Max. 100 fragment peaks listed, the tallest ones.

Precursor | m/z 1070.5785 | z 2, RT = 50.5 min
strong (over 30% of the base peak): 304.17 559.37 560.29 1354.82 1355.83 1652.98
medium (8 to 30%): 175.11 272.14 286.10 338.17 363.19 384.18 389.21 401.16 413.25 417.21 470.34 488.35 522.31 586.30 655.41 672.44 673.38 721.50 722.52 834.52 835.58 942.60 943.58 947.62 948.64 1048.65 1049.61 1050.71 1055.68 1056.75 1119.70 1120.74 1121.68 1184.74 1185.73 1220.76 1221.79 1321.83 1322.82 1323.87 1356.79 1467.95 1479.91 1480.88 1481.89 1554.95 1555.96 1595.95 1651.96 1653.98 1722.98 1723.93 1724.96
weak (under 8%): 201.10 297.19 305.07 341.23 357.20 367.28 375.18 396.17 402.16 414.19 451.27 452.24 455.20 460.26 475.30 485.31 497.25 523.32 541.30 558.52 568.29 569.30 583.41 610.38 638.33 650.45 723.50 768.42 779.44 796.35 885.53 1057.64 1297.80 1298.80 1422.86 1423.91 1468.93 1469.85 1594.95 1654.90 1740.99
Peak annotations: 363.19 y3 +SEK | 559.37 y5 +PV | 672.44 y6 +L | 885.53 y8 +NV | 942.60 y9 +G | 1055.68 y10 +L | 1184.74 y11 +E | 1297.80 y12 +L | 1354.82 y13 +G | 1467.95 y14 +I | 1554.95 y15 +S | 272.14 b3 +TGI | 401.16 b4 +E | 586.30 b6 +GQ | 673.38 b7 +S | 541.30 y5-H2O | 1722.98 y17-NH3 | 568.29 b6-H2O | 768.42 b8-H2O | 655.41 b7-H2O or y6-NH3 | 560.29 y5 isotope | 943.58 y9 isotope | 1056.75 y10 isotope | 1185.73 y11 isotope | 1355.83 y13 isotope | 1555.96 y15 isotope
Candidate peptides:
  TGIEGQSIGLELGNVLPVSEK	very high
Calculated mass: 2139.1423 Da; Cleavages seen: 13 of 20; Protein: Extracellular solute-binding protein family 1 (Ccel_3246, B8I0X9); Taxon: Ruminiclostridium cellulolyticum; Neutral mass: 2139.142 Da; Residues the ladder does not order: T1-I3, G5-Q6, N14-V15, P17-V18, S19-K21

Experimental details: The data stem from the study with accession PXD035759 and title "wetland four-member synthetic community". Recorded for this sample: organism: Ruminiclostridium cellulolyticum + Desulfovibrio vulgaris + Methanospirillum hungatei + Methanosaeta concilii; strain: H10 + Hildenborough + JF-1 + GP6; material: cells (quad-culture cell pellet); medium: modified VM medium with 10 g/L cellulose. Protease: trypsin. Precursors were fragmented using HCD; instrument: LTQ Orbitrap Elite. Expect fragment mass errors of up to 0.5 m/z.